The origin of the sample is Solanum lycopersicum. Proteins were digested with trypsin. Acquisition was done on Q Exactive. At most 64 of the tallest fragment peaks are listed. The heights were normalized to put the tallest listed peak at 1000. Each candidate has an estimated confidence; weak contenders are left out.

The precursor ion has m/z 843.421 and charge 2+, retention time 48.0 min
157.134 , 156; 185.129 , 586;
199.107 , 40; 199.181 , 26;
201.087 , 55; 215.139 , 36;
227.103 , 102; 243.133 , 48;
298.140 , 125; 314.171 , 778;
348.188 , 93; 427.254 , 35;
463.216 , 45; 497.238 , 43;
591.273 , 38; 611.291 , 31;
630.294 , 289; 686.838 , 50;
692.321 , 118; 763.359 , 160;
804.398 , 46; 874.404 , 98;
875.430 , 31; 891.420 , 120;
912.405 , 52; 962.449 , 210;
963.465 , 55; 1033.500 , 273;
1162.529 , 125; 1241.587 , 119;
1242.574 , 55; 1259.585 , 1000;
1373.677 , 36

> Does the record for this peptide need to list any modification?
Nope.

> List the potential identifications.
LAELPEAAQATQDGGSK [secure]

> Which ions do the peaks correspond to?
348.188 → y4
463.216 → y5
591.273 → y6
692.321 → y7
763.359 → y8
891.420 → y9
962.449 → y10
1033.500 → y11
1162.529 → y12
1259.585 → y13
630.294 → y13 2+
686.838 → y14 2+
185.129 → b2
314.171 → b3
427.254 → b4
1241.587 → y13-H2O
157.134 → a2
199.107 → internal PE-CO
201.087 → internal AE
215.139 → internal EL-CO
227.103 → internal PE
243.133 → internal EL
298.140 → internal PEA
497.238 → internal PEAAQ

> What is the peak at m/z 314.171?
Ion b3 is the peak at m/z 314.171: the first 3 residues (LAE), charge 1+.

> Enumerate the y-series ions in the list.
y4, y5, y6, y7, y8, y9, y10, y11, y12, y13 and y14.

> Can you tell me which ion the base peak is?
m/z 1259.585 is labelled y13, which refers to the last 13 residues (PEAAQATQDGGSK), charge 1+.

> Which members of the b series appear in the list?
b2, b3 and b4.